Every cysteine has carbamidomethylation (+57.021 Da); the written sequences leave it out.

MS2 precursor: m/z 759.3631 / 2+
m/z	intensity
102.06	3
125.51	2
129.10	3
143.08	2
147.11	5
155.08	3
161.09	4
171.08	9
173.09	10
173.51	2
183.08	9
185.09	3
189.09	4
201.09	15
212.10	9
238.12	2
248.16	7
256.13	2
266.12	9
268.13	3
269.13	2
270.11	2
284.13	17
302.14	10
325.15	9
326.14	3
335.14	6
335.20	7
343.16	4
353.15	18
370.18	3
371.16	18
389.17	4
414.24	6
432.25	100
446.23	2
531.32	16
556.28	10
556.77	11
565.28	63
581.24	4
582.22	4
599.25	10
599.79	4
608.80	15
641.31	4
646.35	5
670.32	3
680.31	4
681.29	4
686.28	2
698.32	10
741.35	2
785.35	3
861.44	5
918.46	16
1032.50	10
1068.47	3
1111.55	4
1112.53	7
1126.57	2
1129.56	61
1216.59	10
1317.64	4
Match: EATSPNGTNDVPSTK - 0.99
Modifications: none | Formula: C61H100N18O27 | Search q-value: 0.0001 | Protein: Imidazoleglycerol-phosphate dehydratase (HIS3, P06633) | Taxon: Saccharomyces cerevisiae | Observed mass: 1516.712 Da
Annotation: 432.25 [y4] | 565.28 [y11^2] | 1129.56 [y11] | 371.16 [b4-H2O] | 284.13 [b3-H2O] | 531.32 [y5] | 918.46 [y9] | 608.80 [y12^2] | 201.09 [b2] | 556.77 [y11-NH3^2] | 1216.59 [y12] | 1032.50 [y10] | 556.28 [y11-H2O^2] | 599.25 [int(PNGTND)] | 302.14 [b3] | 173.09 [a2] | 183.08 [b2-H2O] | 171.08 [int(TS-H2O)] | 212.10 [int(PN)] | 335.20 [y3] | 1112.53 [y11-NH3] | 248.16 [y2] | 414.24 [y4-H2O] | 861.44 [y8] | 147.11 [y1] | 646.35 [y6] | 161.09 [int(TS-CO)] | 389.17 [b4] | 1111.55 [y11-H2O] | 599.79 [y12-H2O^2] | 189.09 [int(TS)] | 1317.64 [y13] | 129.10 [y1-H2O] | 185.09 [int(SP)] | 1068.47 [b11-H2O] | 102.06 [a1] | 370.18 [int(PNGT)] | 269.13 [int(PNG)]

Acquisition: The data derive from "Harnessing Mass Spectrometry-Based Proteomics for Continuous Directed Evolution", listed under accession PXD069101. Sampled organism(s): Saccharomyces cerevisiae. Sample conditions: method: nano C18 LC, Orbitrap Fusion DDA, label-free. The enzyme used for digestion was trypsin. Peptide fragmentation: HCD.